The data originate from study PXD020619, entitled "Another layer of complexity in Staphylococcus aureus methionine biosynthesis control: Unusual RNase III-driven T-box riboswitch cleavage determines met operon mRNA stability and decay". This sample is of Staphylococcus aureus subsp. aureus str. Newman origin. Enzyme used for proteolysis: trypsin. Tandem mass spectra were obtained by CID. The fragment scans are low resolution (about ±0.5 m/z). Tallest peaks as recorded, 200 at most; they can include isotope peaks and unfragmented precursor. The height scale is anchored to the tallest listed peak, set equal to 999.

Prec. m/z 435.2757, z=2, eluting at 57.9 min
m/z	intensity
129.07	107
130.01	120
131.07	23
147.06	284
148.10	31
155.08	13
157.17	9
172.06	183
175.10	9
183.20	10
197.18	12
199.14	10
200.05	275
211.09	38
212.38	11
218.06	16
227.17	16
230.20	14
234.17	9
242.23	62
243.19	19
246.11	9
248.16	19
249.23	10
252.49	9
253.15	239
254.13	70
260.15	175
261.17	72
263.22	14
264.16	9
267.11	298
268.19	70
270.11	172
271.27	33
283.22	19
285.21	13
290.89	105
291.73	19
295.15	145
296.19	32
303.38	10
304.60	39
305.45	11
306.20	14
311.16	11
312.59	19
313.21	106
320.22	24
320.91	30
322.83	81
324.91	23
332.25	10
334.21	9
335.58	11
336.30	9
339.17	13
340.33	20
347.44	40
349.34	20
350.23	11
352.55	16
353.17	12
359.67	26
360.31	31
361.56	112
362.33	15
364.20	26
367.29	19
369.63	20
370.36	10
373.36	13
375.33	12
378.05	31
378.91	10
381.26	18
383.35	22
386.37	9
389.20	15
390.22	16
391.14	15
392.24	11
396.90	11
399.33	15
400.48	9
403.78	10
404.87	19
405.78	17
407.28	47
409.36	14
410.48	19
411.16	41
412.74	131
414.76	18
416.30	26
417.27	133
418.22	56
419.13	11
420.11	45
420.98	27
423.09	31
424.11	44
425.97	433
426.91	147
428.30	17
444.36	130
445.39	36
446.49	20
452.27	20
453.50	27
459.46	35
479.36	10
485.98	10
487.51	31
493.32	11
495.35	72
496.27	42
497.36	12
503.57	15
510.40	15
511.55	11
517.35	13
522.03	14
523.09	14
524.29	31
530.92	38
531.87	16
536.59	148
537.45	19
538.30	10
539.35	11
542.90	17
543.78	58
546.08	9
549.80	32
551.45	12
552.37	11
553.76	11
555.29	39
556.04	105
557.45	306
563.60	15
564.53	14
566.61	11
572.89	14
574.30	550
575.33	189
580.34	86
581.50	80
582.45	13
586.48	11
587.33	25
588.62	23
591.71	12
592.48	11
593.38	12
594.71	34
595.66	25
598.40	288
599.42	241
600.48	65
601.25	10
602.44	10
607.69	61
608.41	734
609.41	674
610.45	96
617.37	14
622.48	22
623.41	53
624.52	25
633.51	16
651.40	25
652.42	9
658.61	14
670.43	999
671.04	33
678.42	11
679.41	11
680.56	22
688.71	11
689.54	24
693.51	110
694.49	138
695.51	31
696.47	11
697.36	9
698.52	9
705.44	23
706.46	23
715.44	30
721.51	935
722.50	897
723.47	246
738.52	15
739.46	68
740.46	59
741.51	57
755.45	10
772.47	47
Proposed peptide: (cam)-AAILPLSK
Conf.: possible
Other contenders: (cam)-AAILPSLK (unlikely)
These differ by one swap of neighbours.
Ions assigned for the leading candidate: y1 147.06; y4 444.36; y5 557.45; y6 670.43; b1 129.07; b2 200.05; b3 313.21; y1-17 130.01; b3-18 295.15; b7-18 705.44; a2 172.06; p-18^2 425.97; y4 M+1 445.39